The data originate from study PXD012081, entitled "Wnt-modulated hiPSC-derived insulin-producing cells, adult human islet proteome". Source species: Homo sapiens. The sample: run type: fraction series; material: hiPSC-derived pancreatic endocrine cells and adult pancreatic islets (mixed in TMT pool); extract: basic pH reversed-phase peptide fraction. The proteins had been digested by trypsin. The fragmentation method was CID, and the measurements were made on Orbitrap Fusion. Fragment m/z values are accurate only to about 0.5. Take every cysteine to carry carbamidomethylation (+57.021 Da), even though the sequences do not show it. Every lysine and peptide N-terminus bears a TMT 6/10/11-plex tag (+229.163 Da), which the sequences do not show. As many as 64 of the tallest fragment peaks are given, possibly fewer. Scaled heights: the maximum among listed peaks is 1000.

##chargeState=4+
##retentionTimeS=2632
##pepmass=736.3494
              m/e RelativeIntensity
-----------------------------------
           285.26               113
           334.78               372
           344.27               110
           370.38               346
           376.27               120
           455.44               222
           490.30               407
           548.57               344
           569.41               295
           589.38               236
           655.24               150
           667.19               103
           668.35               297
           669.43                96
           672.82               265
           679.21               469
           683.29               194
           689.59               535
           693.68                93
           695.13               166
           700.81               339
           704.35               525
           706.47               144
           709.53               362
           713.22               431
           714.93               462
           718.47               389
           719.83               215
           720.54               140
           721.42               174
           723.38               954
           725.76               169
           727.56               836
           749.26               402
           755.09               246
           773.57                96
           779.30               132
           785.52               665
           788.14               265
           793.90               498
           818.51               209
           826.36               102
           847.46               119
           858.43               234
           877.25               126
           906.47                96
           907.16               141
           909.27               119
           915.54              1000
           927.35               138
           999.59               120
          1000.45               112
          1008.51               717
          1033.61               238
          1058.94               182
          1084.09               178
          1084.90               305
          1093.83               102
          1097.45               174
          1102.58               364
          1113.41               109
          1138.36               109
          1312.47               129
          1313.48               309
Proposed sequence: NPQVASTWNEVNSHSNAQCVSNNR
Posterior probability: 0.99
Other possibilities: none
Elemental formula: C117[13C]4H189N40[15N]O43S; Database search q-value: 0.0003
Interpreted peaks:
b1	344.27
y4	490.30
b3	569.41
y5	589.38
b4	668.35
b4 iso1	669.43
y17³⁺	672.82
y18³⁺	706.47
b5-H2O	721.42
y6	749.26
b12²⁺	785.52
y14²⁺	793.90
b6	826.36
y15²⁺	858.43
y7	877.25
y16²⁺	915.54
b7	927.35
y17-H2O²⁺	999.59
y17²⁺	1008.51
b17²⁺	1033.61
y18²⁺	1058.94
b18²⁺	1097.45
y19²⁺	1102.58
b8	1113.41
y20²⁺	1138.36